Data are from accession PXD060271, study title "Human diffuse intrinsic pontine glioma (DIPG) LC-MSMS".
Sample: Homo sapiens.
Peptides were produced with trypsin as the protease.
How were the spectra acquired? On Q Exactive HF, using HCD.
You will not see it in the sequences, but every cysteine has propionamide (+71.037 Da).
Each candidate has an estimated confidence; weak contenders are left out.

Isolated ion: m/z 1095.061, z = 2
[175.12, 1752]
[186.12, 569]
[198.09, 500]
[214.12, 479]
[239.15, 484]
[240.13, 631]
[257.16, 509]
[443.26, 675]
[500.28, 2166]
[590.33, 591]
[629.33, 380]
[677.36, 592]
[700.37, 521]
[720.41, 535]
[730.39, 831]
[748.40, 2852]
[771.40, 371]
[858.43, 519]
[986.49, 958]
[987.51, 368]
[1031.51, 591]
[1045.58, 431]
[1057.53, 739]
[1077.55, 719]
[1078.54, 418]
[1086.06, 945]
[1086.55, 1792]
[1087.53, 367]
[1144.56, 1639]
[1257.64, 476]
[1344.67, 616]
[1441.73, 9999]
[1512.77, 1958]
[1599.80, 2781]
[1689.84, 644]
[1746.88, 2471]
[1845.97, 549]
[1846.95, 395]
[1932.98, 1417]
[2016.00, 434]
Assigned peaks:
m/z 175.12: y1 +R
m/z 500.28: y4 +PLD
m/z 629.33: y5 +E
m/z 700.37: y6 +A
m/z 771.40: y7 +A
m/z 858.43: y8 +S
m/z 986.49: y10 +GA
m/z 1057.53: y11 +A
m/z 1144.56: y12 +S
m/z 1257.64: y13 +L
m/z 1344.67: y14 +S
m/z 1441.73: y15 +P
m/z 1512.77: y16 +A
m/z 1599.80: y17 +S
m/z 1746.88: y18 +F
m/z 1932.98: y20 +SV
m/z 257.16: b2 +KQ
m/z 443.26: b4 +SV
m/z 590.33: b5 +F
m/z 677.36: b6 +S
m/z 748.40: b7 +A
m/z 1045.58: b10 +PSL
m/z 1689.84: b18
m/z 239.15: b2-H2O
m/z 240.13: b2-NH3
m/z 730.39: b7-H2O
m/z 1086.06: precursor-H2O^2
m/z 1086.55: precursor-NH3^2
Proposed peptide: KQSVFSAPSLSAGASAAEPLDR (confidence 99%)
Modifications: none; Elemental formula: C94H153N27O33; Share of listed intensity explained: 87%; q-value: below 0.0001; Protein: Inositol 1,4,5-trisphosphate-gated calcium channel ITPR3 (ITPR3, Q14573); Position in protein: 932-953; Measured neutral mass: 2188.107 Da; Residues whose order the peaks leave open: K1-Q2, S3-V4, G13-A14, P19-D21